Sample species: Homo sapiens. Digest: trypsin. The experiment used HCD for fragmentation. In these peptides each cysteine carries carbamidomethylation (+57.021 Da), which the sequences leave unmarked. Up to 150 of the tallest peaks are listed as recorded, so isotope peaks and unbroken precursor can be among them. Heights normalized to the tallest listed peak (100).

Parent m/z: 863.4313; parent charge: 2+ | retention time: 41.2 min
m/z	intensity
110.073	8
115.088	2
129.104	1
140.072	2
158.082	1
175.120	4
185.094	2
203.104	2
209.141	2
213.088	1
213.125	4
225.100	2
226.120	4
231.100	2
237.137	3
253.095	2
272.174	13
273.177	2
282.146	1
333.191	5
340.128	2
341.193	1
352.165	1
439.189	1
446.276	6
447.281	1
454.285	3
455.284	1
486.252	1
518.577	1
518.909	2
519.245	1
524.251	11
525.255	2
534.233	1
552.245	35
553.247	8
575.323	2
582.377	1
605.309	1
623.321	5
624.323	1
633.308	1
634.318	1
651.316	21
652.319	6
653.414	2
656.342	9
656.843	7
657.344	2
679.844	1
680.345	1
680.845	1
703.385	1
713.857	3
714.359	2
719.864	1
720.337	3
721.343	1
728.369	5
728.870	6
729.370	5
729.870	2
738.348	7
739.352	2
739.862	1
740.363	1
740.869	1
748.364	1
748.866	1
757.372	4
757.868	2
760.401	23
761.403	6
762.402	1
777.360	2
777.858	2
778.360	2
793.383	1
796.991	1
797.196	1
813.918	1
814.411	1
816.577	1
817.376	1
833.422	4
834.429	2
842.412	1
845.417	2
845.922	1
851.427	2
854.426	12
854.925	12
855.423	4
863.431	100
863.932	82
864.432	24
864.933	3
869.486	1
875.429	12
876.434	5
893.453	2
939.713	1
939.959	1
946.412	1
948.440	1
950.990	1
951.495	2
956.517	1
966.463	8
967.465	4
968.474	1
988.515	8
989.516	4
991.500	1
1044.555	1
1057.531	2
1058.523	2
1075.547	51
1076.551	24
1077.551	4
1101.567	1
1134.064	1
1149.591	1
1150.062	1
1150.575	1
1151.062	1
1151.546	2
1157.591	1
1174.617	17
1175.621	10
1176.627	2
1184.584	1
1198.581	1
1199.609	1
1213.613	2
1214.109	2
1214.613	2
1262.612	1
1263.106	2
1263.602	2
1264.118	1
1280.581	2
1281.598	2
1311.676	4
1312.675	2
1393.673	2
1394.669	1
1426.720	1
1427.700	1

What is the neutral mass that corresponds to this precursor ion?
A neutral mass of 1724.848 Da follows from (m/z − 1.00728) × 2.

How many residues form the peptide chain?
16 amino acid residues.

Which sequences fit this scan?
{"(ac)-GLSDHVSLDGQELGTR": "firm"}

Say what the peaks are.
863.431 = p 2+; 863.932 = p 2+ 13C; 1075.547 = y10; 552.245 = b5; 864.432 = p 2+ 13C2; 1076.551 = y10 13C; 760.401 = y7; 651.316 = b6; 1174.617 = y11; 875.429 = y8; 854.426 = p-H2O 2+; 854.925 = p-H2O 2+ 13C; 524.251 = a5; 1175.621 = y11 13C; 656.342 = y12 2+; 988.515 = y9; 553.247 = b5 13C; 966.463 = b9; 110.073 = Imm-H; 738.348 = b7; 656.843 = y12 2+ 13C; 761.403 = y7 13C; 652.319 = b6 13C; 446.276 = y4; 333.191 = y3; 623.321 = a6; 876.434 = y8 13C; 833.422 = b8-H2O; 967.465 = b9 13C; 1077.551 = y10 13C2; 855.423 = p-H2O 2+ 13C2; 1311.676 = y12; 175.120 = y1; 757.372 = y14 2+; 213.125 = b2; 989.516 = y9 13C; 720.337 = b7-H2O; 237.137 = int. HV; 713.857 = y13 2+; 864.933 = p 2+ 13C3; 1280.581 = b12; 340.128 = int. SDH; 525.255 = a5 13C; 1058.523 = y10-NH3; 757.868 = y14 2+ 13C; 575.323 = y5; 739.352 = b7 13C; 1057.531 = y10-H2O; 1176.627 = y11 13C2; 1151.546 = b11; 1312.675 = y12 13C; 714.359 = y13 2+ 13C; 253.095 = int. DH; 209.141 = int. HV-CO; 851.427 = b8; 657.344 = y12 2+ 13C2; 1393.673 = b13; 834.429 = b8-H2O 13C; 225.100 = int. DH-CO; 813.918 = y15 2+; 534.233 = b5-H2O; 1394.669 = b13 13C; 352.165 = int. DHV; 633.308 = b6-H2O; 447.281 = y4 13C; 968.474 = b9 13C2; 703.385 = y6; 486.252 = y9-NH3 2+; 1157.591 = y11-NH3; 748.364 = y14-H2O 2+; 762.402 = y7 13C2; 624.323 = a6 13C; 282.146 = b3-H2O; 721.343 = b7-H2O 13C; 748.866 = y14-H2O 2+ 13C

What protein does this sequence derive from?
SH3 domain-binding protein 5-like (SH3BP5L, Q7L8J4), residues 356 to 371.

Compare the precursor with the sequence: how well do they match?
Expected m/z 863.4237; deviation +8.7 ppm.